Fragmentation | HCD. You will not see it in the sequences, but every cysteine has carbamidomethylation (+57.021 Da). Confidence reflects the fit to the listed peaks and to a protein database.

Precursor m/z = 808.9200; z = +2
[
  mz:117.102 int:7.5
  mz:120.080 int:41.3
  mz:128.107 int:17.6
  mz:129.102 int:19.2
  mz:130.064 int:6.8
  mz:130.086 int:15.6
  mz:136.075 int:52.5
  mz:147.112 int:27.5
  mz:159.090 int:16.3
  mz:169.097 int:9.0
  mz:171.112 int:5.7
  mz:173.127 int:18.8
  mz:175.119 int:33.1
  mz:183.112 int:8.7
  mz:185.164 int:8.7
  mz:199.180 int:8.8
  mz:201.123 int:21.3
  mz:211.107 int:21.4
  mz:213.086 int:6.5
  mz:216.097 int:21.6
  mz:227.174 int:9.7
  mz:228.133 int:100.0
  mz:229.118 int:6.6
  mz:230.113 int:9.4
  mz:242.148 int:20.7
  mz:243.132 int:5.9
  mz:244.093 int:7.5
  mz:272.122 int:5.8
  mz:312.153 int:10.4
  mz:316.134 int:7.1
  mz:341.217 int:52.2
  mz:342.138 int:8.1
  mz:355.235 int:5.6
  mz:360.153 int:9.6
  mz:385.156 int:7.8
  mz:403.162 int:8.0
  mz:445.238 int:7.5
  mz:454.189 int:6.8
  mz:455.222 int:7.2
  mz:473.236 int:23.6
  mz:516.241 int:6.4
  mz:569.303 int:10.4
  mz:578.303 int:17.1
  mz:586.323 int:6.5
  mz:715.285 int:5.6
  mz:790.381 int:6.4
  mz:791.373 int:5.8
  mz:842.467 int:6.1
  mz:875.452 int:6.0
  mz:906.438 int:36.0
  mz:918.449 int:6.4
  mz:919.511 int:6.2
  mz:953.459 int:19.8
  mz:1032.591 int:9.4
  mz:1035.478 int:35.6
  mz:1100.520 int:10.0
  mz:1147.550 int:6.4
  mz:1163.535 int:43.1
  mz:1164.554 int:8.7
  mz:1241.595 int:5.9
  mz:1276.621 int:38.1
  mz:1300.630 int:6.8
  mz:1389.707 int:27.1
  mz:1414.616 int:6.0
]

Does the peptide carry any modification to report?
No, none to report.

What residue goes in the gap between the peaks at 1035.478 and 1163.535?
Delta = 128.057; match: glutamine (Q) (residue mass 128.059).

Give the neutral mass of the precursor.
1615.825 Da, which is the difference m/z − 1.00728 multiplied by 2.

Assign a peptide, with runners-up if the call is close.
VQILQEVNDFAGQR (prob. 99%)

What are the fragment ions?
175.119,y1
578.303,y5
906.438,y8
1035.478,y9
1163.535,y10
1276.621,y11
1389.707,y12
228.133,b2
341.217,b3
211.107,b2-17
199.180,IL-28 internal
201.123,EV-28 internal
227.174,IL internal
229.118,EV internal
242.148,QI internal
120.080,immonium F

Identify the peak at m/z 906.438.
m/z 906.438: y8, the last 8 residues (VNDFAGQR), charge 1+.

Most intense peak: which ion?
At m/z 228.133 the ion is b2, which denotes the first 2 residues (VQ), charge 1+.

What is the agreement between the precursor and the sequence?
Error in ppm: -3.9 (calculated m/z 808.9232).